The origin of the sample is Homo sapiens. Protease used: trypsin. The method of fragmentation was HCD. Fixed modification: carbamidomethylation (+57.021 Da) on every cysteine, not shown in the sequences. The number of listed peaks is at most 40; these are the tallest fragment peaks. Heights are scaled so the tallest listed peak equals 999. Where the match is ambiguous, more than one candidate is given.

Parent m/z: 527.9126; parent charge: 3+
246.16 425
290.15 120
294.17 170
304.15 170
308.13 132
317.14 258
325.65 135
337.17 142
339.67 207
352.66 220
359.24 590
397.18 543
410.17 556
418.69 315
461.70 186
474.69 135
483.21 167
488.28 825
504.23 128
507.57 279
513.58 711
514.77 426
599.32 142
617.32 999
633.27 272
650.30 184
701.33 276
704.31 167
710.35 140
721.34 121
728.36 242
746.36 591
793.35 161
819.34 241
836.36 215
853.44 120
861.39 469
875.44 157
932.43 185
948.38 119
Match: [Carbamyl]-HRPSEADEEELAR
Conf.: 99%
Could also be: none in contention
PTMs: carbamylation on the N-terminus; Error: -1.2 ppm; Organism: Homo sapiens; Order not fixed by the main ion series: P3-E5
Ions assigned:
y2 246.16
y3 359.24
y4 488.28
y5 617.32
y6 746.36
y7 861.39
y8 932.43
y12++ 701.33
b2 337.17
b5 650.30
b5++ 325.65
b6 721.34
b7 836.36
b7++ 418.69
b8++ 483.21
b12++ 704.31
y5-H2O 599.32
y6-H2O 728.36
b4-NH3 504.23
b5-NH3 633.27
b5-NH3++ 317.14
b6-NH3++ 352.66
b7-NH3 819.34
b7-NH3++ 410.17
b8-NH3 948.38
b8-NH3++ 474.69